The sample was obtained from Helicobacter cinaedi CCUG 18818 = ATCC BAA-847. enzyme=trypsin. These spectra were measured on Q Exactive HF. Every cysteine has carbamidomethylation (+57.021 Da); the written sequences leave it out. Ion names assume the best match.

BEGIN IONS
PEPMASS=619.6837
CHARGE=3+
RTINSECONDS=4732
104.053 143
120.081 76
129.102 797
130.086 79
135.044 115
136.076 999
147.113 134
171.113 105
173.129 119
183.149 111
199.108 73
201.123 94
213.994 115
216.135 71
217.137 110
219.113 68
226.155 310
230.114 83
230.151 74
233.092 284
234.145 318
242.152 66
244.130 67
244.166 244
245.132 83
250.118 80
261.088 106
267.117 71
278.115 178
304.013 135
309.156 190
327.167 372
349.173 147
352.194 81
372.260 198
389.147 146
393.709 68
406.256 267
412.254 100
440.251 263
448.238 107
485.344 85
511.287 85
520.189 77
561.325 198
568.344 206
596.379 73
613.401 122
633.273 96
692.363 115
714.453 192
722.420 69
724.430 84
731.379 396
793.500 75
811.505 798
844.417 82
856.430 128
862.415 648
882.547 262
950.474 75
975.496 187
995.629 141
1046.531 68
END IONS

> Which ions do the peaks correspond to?
Imm-M	104.05
y1-18	129.10
y1-17	130.09
y1	147.11
y2-18	226.16
b2	230.15
y2	244.17
int(PTQ-18)	309.16
int(PTQ)	327.17
y3	372.26
int(LDC)	389.15
y7(2+)	406.26
b4-18	440.25
y4	485.34
int(DCLM)	520.19
int(PTQIK)	568.34
y5-17	596.38
y5	613.40
y6	714.45
b6	731.38
y7-18	793.50
y7	811.51
b7-18	844.42
b7	862.42
y8	882.55
b8	975.50
y9	995.63
b9	1046.53

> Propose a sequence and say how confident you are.
TKLDCLMIAPTQIKPK (confidence 0.99)
Further peaks fit a co-eluting peptide: YNPKPIGTGAYMLVDSK (3+), giving y2 234.15, b2 278.12, y3 349.17, y4 448.24, y5 561.33, y6 692.36